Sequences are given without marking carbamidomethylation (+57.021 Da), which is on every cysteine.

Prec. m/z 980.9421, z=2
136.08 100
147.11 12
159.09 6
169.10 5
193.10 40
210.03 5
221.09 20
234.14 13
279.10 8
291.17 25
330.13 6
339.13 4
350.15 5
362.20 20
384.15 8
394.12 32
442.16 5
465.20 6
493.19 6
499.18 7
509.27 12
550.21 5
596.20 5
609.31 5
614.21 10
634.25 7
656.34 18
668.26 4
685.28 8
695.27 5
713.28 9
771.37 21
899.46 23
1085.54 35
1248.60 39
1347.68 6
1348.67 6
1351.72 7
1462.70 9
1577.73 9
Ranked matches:
1) GYYDDVYWKDFFAGSK (near certain)
PTMs: none; Theoretical neutral mass: 1959.8679 Da; Precursor error: +0.9 ppm; Explained intensity: 91%; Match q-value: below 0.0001; Species: Leishmania tarentolae; Order not fixed by the main ion series: G1-Y2
Peak annotations: 136.08 = immonium Y, 193.10 = a2, 1248.60 = y10, 1085.54 = y9, 394.12 = int. YDD, 291.17 = y3, 899.46 = y8, 771.37 = y7, 362.20 = y4, 221.09 = b2, 656.34 = y6, 234.14 = y2, 147.11 = y1, 509.27 = y5, 614.21 = b5, 713.28 = b6, 1577.73 = y13, 1462.70 = y12, 384.15 = b3, 685.28 = a6, 279.10 = int. YD, 499.18 = b4, 493.19 = int. YDDV, 159.09 = immonium W, 330.13 = int. DDV, 1347.68 = y11, 442.16 = int. YYD, 596.20 = b5-H2O, 695.27 = b6-H2O, 350.15 = int. YW

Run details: Species in the dataset: Leishmania tarentolae and Trypanosoma cruzi cruzi. Cryo-EM study of mitoribosomes purified from the kinetoplastid parasites Leishmania tarentolae and Trypanosoma cruzi. Proteomics of the purified mitoribosome samples identifies their protein composition. The two species are analysed separately, without a treatment comparison. Enzyme: trypsin. Source instrument: Q Exactive.